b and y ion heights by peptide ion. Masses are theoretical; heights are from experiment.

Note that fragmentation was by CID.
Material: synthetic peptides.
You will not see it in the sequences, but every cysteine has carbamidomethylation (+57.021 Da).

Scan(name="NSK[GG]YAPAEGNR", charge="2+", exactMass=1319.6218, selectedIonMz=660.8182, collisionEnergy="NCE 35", ms2=[(346.183,80,"y3"),(357.680,10,"y7^2"),(444.220,160,"b3"),(475.226,50,"y4"),(546.263,50,"y5"),(560.281,240,"y9^2"),(573.762,20,"b10^2"),(603.797,300,"y10^2"),(607.283,200,"b4"),(643.316,1000,"y6"),(678.321,170,"b5"),(714.353,470,"y7"),(775.373,10,"b6"),(846.410,20,"b7"),(877.416,460,"y8"),(975.453,50,"b8"),(1146.517,20,"b10")])

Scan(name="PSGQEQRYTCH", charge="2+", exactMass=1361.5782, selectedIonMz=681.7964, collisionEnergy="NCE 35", ms2=[(316.107,140,"y2"),(370.172,32,"b4"),(392.191,43,"b7^2"),(417.155,108,"y3"),(432.693,32,"y6^2"),(473.723,21,"b8^2"),(497.214,43,"y7^2"),(499.215,108,"b5"),(524.246,43,"b9^2"),(561.243,32,"y8^2"),(580.218,129,"y4"),(589.754,548,"y9^2"),(604.262,323,"b10^2"),(627.273,247,"b6"),(633.270,1000,"y10^2"),(736.320,118,"y5"),(783.374,140,"b7"),(864.378,204,"y6"),(946.438,290,"b8"),(993.421,161,"y7"),(1047.485,473,"b9"),(1121.479,75,"y8"),(1178.501,108,"y9"),(1207.516,355,"b10"),(1265.533,43,"y10")])

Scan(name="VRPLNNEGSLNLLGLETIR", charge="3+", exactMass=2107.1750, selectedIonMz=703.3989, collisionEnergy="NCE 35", ms2=[(256.177,30,"b2"),(288.203,40,"y2"),(389.251,90,"y3"),(401.245,40,"y7^2"),(412.225,20,"b7^2"),(440.735,10,"b8^2"),(457.787,20,"y8^2"),(466.314,10,"b4"),(484.251,40,"b9^2"),(514.809,20,"y9^2"),(518.293,250,"y4"),(540.793,70,"b10^2"),(571.351,50,"y10^2"),(580.357,30,"b5"),(597.815,170,"b11^2"),(614.867,380,"y11^2"),(631.377,170,"y5"),(643.377,30,"y12^2"),(654.357,830,"b12^2"),(688.399,1000,"y6"),(694.399,190,"b6"),(710.899,30,"b13^2"),(739.410,170,"b14^2"),(764.920,10,"y14^2"),(795.952,270,"b15^2"),(801.483,410,"y7"),(823.442,30,"b7"),(860.473,190,"b16^2"),(880.464,20,"b8"),(910.997,100,"b17^2"),(914.567,70,"y8"),(927.010,40,"y17^2"),(967.496,100,"b9"),(1028.610,80,"y9"),(1080.580,30,"b10"),(1194.623,20,"b11"),(1285.747,10,"y12")])

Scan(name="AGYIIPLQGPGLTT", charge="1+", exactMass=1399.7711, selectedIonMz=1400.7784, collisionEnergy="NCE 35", ms2=[(488.271,30,"y5"),(518.297,20,"b5"),(545.293,40,"y6"),(673.352,50,"y7"),(786.436,10,"y8"),(856.493,190,"b8"),(883.488,1000,"y9"),(913.514,150,"b9"),(996.572,160,"y10"),(1010.567,20,"b10"),(1067.588,30,"b11"),(1109.656,50,"y11"),(1180.672,290,"b12"),(1272.720,20,"y12"),(1281.720,360,"b13")])

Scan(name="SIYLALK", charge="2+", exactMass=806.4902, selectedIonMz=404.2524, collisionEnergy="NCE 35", ms2=[(201.123,260,"b2"),(331.234,20,"y3"),(364.187,20,"b3"),(444.318,30,"y4"),(607.381,1000,"y5")])

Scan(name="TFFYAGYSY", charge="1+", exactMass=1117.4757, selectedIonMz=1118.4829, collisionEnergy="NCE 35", ms2=[(396.192,27,"b3"),(559.255,40,"b4"),(560.235,133,"y5"),(630.292,160,"b5"),(687.314,187,"b6"),(723.298,213,"y6"),(850.377,1000,"b7"),(870.367,227,"y7"),(937.409,520,"b8")])

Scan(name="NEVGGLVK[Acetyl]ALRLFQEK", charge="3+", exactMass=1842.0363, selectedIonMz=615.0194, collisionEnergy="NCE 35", ms2=[(244.093,150,"b2"),(343.161,150,"b3"),(400.183,10,"b4"),(410.737,10,"y6^2"),(467.279,10,"y7^2"),(502.798,10,"y8^2"),(570.288,10,"b6"),(587.851,30,"y9^2"),(590.346,10,"b11^2"),(637.385,90,"y10^2"),(693.927,20,"y11^2"),(722.438,110,"y12^2"),(750.948,820,"y13^2"),(800.483,1000,"y14^2"),(865.004,20,"y15^2")])

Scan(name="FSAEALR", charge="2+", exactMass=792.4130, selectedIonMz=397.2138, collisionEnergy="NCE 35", ms2=[(175.119,30,"y1"),(235.108,400,"b2"),(280.164,30,"y5^2"),(288.203,170,"y2"),(306.145,10,"b3"),(359.240,150,"y3"),(435.187,50,"b4"),(488.283,220,"y4"),(506.225,10,"b5"),(559.320,1000,"y5"),(619.309,20,"b6"),(646.352,210,"y6")])

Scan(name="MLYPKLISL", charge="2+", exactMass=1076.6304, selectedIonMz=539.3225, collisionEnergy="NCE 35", ms2=[(219.134,170,"y2"),(245.132,440,"b2"),(332.218,10,"y3"),(408.195,490,"b3"),(417.260,270,"y7^2"),(445.302,70,"y4"),(473.802,100,"y8^2"),(573.397,20,"y5"),(670.450,890,"y6"),(746.427,30,"b6"),(833.513,1000,"y7"),(859.511,340,"b7"),(946.597,170,"y8")])